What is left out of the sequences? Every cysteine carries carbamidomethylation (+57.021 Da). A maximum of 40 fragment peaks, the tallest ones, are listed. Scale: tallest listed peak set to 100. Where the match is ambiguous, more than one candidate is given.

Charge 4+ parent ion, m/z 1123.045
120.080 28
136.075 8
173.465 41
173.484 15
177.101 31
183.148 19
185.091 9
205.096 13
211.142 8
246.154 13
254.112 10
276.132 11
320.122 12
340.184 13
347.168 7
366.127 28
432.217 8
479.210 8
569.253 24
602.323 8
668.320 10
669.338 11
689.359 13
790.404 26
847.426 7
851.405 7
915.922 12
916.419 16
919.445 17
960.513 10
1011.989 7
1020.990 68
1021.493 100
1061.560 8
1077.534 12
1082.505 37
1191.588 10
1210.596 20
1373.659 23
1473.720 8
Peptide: GFDPSSPVLHELTFQAMSYDLLPIENDVYKYETSGIGEAR
Posterior probability: 0.90
Modifications: none
Formula: C202H302N48O66S
Bond coverage: 16 of 39
Source protein: Syntaxin-binding protein 1 (STXBP1, P61764)
Location: 236-275
Neutral mass: 4488.151 Da
Residues whose order the peaks leave open: G1-F2, P4-Y19, D20-L21, P23-I24, N26-V28, G35-I36, G37-E38, A39-R40
Labelled peaks:
120.080 28 imm F
136.075 8 imm Y
173.465 41 unassigned
173.484 15 unassigned
177.101 31 a2
183.148 19 int. LP-CO
185.091 9 int. PS
205.096 13 b2
211.142 8 int. LP
246.154 13 y2
254.112 10 unassigned
276.132 11 int. FQ
320.122 12 b3
340.184 13 int. PIE
347.168 7 int. FQA
366.127 28 int. SYD
432.217 8 y4
479.210 8 int. SYDL
569.253 24 int. PIEND
602.323 8 y6
668.320 10 int. PIENDV
669.338 11 unassigned
689.359 13 y7
790.404 26 y8
847.426 7 unassigned
851.405 7 y15 2+
915.922 12 y16 2+
916.419 16 y16 2+ isotope
919.445 17 y9
960.513 10 unassigned
1011.989 7 y18-H2O 2+
1020.990 68 y18 2+
1021.493 100 y18 2+ isotope
1061.560 8 unassigned
1077.534 12 y19 2+
1082.505 37 y10
1191.588 10 y21 2+
1210.596 20 y11
1373.659 23 y12
1473.720 8 unassigned

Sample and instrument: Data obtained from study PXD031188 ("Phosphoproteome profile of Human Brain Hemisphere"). Species of origin: Homo sapiens. The sample: material: brain, frontal cortex; hemisphere: right; extract: TiO2 phosphopeptide enrichment. Peptides were produced with trypsin as the protease. Peptides were fragmented with HCD and the spectra were recorded on Orbitrap Fusion.